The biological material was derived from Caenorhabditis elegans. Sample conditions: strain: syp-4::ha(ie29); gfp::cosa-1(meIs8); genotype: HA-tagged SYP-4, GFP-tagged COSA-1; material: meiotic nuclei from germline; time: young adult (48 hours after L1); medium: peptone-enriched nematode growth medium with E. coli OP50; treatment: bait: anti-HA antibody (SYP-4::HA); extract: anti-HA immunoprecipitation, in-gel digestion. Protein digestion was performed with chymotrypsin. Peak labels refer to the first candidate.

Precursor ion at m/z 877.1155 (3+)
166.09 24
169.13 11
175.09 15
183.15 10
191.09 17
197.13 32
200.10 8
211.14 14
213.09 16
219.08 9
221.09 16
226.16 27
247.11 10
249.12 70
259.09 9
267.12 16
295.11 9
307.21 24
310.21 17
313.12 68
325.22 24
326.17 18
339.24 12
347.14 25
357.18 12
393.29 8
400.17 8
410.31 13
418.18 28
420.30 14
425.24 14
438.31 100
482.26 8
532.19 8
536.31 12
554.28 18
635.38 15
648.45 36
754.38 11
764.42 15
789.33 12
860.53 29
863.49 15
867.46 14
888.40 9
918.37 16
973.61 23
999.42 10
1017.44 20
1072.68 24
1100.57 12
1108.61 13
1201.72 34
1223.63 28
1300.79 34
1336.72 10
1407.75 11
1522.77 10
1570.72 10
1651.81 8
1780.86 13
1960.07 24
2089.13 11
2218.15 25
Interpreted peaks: y1 at 166.09, y2 at 313.12, b2 at 226.16, b3 at 325.22, b4 at 438.31, b6 at 648.45, b8 at 860.53, b9 at 973.61, b10 at 1072.68, b11 at 1201.72, b12 at 1300.79, b18 at 1960.07, b19 at 2089.13, b20 at 2218.15, y2-CH4SO at 249.12, y2-H2O at 295.11, b3-H2O at 307.21, b4-H2O at 420.30, b4-NH3 2+ at 211.14, b20-H2O 2+ at 1100.57, b22-H2O 2+ at 1223.63, a4 at 410.31, int PV-CO at 169.13, int PV at 197.13, int PD at 213.09, int VM[+15.9949] at 247.11, int EE at 259.09, int PVI at 310.21, int LPD at 326.17, int PDLV at 425.24, int PLPDL at 536.31, int PDLVE at 554.28, int PLPDLV at 635.38
Sequences that fit:
  KPVIPLPDLVEVKTGEEDEEVM[+15.9949]F (very high)
Elemental formula: C118H189N25O40S | Calculated mass: 2628.3244 Da | Error: +0.1 ppm | Share of listed intensity explained: 68% | Bonds covered: 14 of 22 | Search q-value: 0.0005 | Source protein: Nuclear Pore complex Protein (npp-9, Q86G90) | Location: 751-773 | Neutral mass: 2628.325 Da | Residues whose order the peaks leave open: K1-P2, P5-L6, P7-D8, K13-D18